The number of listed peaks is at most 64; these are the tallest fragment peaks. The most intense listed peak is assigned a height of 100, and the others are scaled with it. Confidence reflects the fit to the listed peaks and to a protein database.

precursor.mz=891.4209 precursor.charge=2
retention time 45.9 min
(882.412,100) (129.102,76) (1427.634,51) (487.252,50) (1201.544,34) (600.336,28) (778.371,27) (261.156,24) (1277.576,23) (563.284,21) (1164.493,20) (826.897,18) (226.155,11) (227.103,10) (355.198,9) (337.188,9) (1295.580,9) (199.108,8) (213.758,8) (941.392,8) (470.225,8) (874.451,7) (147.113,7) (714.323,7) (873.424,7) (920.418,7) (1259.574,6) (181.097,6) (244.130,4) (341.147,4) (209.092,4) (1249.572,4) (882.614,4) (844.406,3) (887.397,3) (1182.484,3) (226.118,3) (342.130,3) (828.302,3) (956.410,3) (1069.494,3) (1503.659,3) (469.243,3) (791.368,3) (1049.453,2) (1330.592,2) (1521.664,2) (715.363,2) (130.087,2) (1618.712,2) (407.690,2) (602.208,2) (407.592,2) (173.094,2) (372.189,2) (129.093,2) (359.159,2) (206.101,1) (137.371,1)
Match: EPKPEPMEEDLPENK
How sure: 99%
Elemental formula: C76H120N18O29S | Precursor error: +4.7 ppm | Backbone bonds with an ion: 11 of 14 | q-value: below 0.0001 | Taxon: Mus musculus | Observed mass: 1780.827 Da | Order not shown by the fragments: P6-E8, P12-E13
Peaks accounted for: 882.41 prec-H2O^2 | 129.10 y1-H2O | 1427.63 y12 | 487.25 y4 | 1201.54 y10 | 600.34 y5 | 778.37 y13^2 | 261.16 y2 | 1277.58 b11-H2O | 563.28 b5-H2O | 1164.49 b10-H2O | 826.90 y14^2 | 226.16 internal-PK | 227.10 b2 | 355.20 b3 | 337.19 b3-H2O | 1295.58 b11 | 199.11 a2 | 470.23 y4-NH3 | 147.11 y1 | 714.32 y12^2 | 920.42 b8-H2O | 244.13 y2-NH3 | 341.15 internal-PEN | 209.09 b2-H2O | 844.41 y7 | 1503.66 b13-H2O | 469.24 y4-H2O | 1330.59 y11 | 715.36 y6 | 130.09 y1-NH3 | 372.19 y3-H2O

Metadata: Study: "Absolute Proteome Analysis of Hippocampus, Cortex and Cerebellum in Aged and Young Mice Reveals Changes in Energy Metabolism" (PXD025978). The specimen is from Mus musculus. Recorded for this sample: strain: C57BL/10J; extract: SDS lysate, MED FASP LysC and trypsin digest. Proteins were proteolysed with trypsin. Instrument: Q Exactive HF, HCD.